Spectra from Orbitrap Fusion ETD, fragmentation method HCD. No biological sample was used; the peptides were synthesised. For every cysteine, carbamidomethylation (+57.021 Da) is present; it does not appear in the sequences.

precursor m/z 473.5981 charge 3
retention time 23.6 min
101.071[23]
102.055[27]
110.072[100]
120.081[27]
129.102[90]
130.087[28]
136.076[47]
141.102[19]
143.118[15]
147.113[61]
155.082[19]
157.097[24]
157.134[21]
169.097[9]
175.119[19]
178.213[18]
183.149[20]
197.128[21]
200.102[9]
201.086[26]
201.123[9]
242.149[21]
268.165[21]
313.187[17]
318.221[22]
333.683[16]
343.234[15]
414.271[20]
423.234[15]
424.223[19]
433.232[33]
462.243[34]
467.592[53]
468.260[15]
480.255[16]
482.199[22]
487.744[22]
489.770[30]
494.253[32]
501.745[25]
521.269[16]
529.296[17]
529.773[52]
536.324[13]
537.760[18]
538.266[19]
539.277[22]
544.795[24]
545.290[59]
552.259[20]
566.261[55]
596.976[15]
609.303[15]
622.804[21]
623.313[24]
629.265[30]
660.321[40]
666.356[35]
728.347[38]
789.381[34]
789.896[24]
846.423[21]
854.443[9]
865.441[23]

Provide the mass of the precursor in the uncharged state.
Neutral mass: 1417.772 Da; formula: (m/z − 1.00728) × 3.

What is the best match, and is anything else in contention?
QAIQIAQHDAPVK, probability 99%

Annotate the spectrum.
- y1, 147.113
- y3, 343.234
- y4, 414.271
- y5, 529.296
- y6, 666.356
- y6^2+, 333.683
- y8^2+, 433.232
- y9^2+, 489.770
- b2, 200.102
- b3, 313.187
- y1-18, 129.102
- y1-17, 130.087
- y10-18^2+, 544.795
- y10-17^2+, 545.290
- b4-18, 423.234
- b4-17, 424.223
- b5-18, 536.324
- b9-18^2+, 494.253
- b10-18^2+, 529.773
- a1, 101.071
- p-18^3+, 467.592
- int. AP-28, 141.102
- int. AP, 169.097
- int. PV, 197.128
- int. IQ, 242.149
- int. APV, 268.165
- immonium H, 110.072